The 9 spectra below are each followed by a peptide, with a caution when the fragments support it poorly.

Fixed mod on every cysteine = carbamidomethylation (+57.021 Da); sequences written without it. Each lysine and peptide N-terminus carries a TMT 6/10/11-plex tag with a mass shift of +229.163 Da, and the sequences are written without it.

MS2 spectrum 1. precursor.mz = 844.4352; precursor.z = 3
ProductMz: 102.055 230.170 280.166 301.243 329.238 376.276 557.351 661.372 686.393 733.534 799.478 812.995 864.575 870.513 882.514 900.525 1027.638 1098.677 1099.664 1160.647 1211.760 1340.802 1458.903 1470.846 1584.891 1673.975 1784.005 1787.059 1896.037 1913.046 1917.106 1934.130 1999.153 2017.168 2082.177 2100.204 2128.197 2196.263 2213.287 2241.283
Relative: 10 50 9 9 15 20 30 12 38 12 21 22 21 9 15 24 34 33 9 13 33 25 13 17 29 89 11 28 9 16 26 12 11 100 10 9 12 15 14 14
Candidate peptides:
  DRLSASSLTMESFAFLWAGGR, probability 0.60
  other, probability 0.40
Annotation:
102.055 → E immonium
230.170 → intact tag
1160.647 → b9

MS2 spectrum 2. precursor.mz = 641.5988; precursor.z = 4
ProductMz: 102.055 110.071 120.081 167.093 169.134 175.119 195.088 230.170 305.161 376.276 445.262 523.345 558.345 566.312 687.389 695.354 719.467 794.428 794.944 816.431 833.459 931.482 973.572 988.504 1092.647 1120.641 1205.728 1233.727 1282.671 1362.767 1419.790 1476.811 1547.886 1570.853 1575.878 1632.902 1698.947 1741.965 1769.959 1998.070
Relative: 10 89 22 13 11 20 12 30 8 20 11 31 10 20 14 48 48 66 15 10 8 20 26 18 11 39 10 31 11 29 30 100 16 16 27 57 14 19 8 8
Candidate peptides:
  EKQEFLEGGVGHVEMLFR, probability 0.99
PTMs: only the fixed ones
Formula: C110[13C]8H185N27[15N]2O32S
Share of listed intensity explained: 78%
Annotation:
102.055 → E immonium
110.071 → H immonium
120.081 → F immonium
167.093 → int(GH-CO)
175.119 → y1
195.088 → int(GH)
230.170 → intact tag
305.161 → y2-NH3
566.312 → y4
695.354 → y5
794.428 → y6
931.482 → y7
973.572 → b4
988.504 → y8
1092.647 → a5
1120.641 → b5
1205.728 → a6
1233.727 → b6
1362.767 → b7
1419.790 → b8
1476.811 → b9
1547.886 → a10
1575.878 → b10
1632.902 → b11
1741.965 → a12
1769.959 → b12
1998.070 → b14

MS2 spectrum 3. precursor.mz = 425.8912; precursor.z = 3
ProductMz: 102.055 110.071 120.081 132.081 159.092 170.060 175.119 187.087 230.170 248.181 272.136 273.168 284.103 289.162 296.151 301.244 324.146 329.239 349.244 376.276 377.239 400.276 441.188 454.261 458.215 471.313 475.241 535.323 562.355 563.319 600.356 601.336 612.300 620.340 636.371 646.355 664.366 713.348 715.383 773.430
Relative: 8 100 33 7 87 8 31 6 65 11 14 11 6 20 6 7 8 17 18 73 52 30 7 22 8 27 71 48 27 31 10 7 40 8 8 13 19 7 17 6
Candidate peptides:
  FWTHWNR, probability 0.99
PTMs: only the fixed ones
Formula: C59[13C]4H83N16[15N]O12
Share of listed intensity explained: 68%
Annotation:
110.071 → H immonium
120.081 → F immonium
159.092 → W immonium
175.119 → y1
230.170 → intact tag
272.136 → y2-NH3
289.162 → y2
296.151 → int(HW-CO)
324.146 → int(HW)
349.244 → a1
377.239 → b1
458.215 → y3-NH3
475.241 → y3
535.323 → a2
563.319 → b2
612.300 → y4
636.371 → a3
646.355 → b3-H2O
664.366 → b3
713.348 → y5

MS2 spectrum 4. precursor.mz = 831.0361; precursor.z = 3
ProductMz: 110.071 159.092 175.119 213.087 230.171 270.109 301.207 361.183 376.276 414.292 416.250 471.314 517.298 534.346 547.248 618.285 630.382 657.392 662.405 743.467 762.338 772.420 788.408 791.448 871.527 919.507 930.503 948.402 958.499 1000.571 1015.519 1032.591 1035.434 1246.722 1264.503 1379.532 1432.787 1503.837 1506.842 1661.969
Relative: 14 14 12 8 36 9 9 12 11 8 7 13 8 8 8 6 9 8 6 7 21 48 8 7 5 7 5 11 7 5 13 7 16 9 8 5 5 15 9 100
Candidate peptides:
  ALGWDWGPDGGDSGEGSAGEGER, probability 0.99
PTMs: only the fixed ones
Formula: C102[13C]4H152N29[15N]O40
Share of listed intensity explained: 53%
Annotation:
159.092 → W immonium
175.119 → y1
213.087 → int(PD)
230.171 → intact tag
270.109 → int(GPD)
301.207 → b1
361.183 → y3
414.292 → b2
471.314 → b3
547.248 → y5
618.285 → y6
657.392 → b4
762.338 → y8
772.420 → b5
930.503 → a6
948.402 → y10
958.499 → b6
1015.519 → b7
1035.434 → y11
1264.503 → y14
1379.532 → y15

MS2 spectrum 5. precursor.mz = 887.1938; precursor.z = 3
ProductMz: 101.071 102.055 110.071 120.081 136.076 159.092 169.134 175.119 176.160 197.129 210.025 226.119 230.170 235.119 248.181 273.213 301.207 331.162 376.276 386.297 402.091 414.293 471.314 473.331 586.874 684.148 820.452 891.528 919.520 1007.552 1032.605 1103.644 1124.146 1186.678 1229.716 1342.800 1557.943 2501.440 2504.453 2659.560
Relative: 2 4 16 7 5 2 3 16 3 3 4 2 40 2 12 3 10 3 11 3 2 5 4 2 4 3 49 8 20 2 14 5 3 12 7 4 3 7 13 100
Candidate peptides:
  AIGPHDVLATLLNNLKVQER, probability 0.99
PTMs: only the fixed ones
Formula: C113[13C]8H205N31[15N]2O33
Share of listed intensity explained: 78%
Annotation:
101.071 → Q immonium
102.055 → E immonium
110.071 → H immonium
175.119 → y1
230.170 → intact tag
235.119 → int(PH)
273.213 → a1
301.207 → b1
386.297 → a2
414.293 → b2
471.314 → b3
820.452 → b6
891.528 → a7
919.520 → b7
1032.605 → b8
1103.644 → b9
1186.678 → b10-H2O
1229.716 → y8
1342.800 → y9
2659.560 → precursor

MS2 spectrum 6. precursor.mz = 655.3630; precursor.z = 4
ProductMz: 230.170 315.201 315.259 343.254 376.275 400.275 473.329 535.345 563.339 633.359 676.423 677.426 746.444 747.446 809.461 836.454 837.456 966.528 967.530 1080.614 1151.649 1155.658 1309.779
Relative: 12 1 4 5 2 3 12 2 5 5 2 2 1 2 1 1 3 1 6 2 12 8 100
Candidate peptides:
  QLVEQVEQIQKEQNYQR, probability 0.60
  LESGSSEEVLLINERGGRSK, probability 0.05
  other, probability 0.35
More than one sequence is compatible with the scan.
Annotation under the best match:
230.170 → intact tag
809.461 → b5-H2O

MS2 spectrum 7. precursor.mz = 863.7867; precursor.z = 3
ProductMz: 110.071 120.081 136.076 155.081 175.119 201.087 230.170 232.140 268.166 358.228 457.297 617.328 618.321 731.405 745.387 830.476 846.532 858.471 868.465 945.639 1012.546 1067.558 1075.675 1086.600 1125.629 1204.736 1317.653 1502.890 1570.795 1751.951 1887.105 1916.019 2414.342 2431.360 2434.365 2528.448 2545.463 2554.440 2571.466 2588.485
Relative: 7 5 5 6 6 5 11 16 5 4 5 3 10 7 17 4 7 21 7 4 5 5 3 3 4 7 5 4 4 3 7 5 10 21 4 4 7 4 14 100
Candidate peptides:
  QVCQLPGLFSYAQHIASIDGR, probability 0.99
PTMs: only the fixed ones
Formula: C112[13C]4H182N31[15N]O33S
Share of listed intensity explained: 41%
Annotation:
110.071 → H immonium
120.081 → F immonium
136.076 → Y immonium
175.119 → y1
230.170 → intact tag
232.140 → y2
268.166 → int(LPG)
358.228 → b1
457.297 → b2
617.328 → b3
618.321 → y6
731.405 → y7
745.387 → b4
830.476 → a5
858.471 → b5
868.465 → y8
1012.546 → b7
1067.558 → y10
1125.629 → b8
1317.653 → y12

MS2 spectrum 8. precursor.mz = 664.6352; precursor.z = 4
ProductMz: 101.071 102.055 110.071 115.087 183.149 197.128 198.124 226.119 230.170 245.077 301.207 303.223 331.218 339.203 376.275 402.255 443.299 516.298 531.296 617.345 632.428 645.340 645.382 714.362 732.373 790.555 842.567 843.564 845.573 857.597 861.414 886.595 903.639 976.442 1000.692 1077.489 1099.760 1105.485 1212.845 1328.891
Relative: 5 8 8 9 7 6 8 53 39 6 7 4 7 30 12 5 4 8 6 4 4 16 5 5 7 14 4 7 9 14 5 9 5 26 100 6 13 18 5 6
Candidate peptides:
  ATNESEDEIPQLVPIGKK, probability 0.99
PTMs: only the fixed ones
Formula: C109[13C]12H202N25[15N]3O37
Share of listed intensity explained: 80%
Annotation:
101.071 → Q immonium
102.055 → E immonium
197.128 → int(VP)
198.124 → int(PQ-CO)
226.119 → int(PQ)
230.170 → intact tag
245.077 → int(ED)
301.207 → b1
339.203 → int(IPQ)
376.275 → y1
402.255 → b2
516.298 → b3
617.345 → a4
645.340 → b4
714.362 → b5-H2O
732.373 → b5
790.555 → y3
861.414 → b6
903.639 → y4
976.442 → b7
1000.692 → y5
1077.489 → a8
1099.760 → y6
1105.485 → b8
1212.845 → y7

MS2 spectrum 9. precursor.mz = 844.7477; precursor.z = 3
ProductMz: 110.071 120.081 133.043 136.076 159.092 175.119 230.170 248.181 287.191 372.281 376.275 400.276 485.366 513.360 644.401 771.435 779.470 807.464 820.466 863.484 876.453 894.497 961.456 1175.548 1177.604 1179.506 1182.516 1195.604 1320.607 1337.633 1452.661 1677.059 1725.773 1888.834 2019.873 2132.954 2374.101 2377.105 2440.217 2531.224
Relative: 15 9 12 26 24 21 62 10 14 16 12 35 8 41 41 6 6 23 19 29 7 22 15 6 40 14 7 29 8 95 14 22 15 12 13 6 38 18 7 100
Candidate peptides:
  GLIMYSWDCPMEQCKR, probability 0.99
PTMs: only the fixed ones
Formula: C104[13C]8H176N26[15N]2O30S4
Share of listed intensity explained: 64%
Annotation:
133.043 → C(cam) immonium
136.076 → Y immonium
159.092 → W immonium
175.119 → y1
230.170 → intact tag
287.191 → b1
372.281 → a2
400.276 → b2
485.366 → a3
513.360 → b3
644.401 → b4
779.470 → a5
807.464 → b5
820.466 → y4
894.497 → b6
1177.604 → y7
1195.604 → b8
1320.607 → y8-NH3
1337.633 → y8
1725.773 → y11
1888.834 → y12
2019.873 → y13
2132.954 → y14

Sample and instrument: Species: Homo sapiens. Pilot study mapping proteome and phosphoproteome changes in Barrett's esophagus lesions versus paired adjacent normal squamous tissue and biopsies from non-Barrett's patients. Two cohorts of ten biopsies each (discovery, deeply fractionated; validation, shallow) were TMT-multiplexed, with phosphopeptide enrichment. Protein digestion was performed with trypsin. Analysis was carried out on Q Exactive HF-X. Processing: isotope clusters collapsed and converted to charge 1; other peaks left as measured.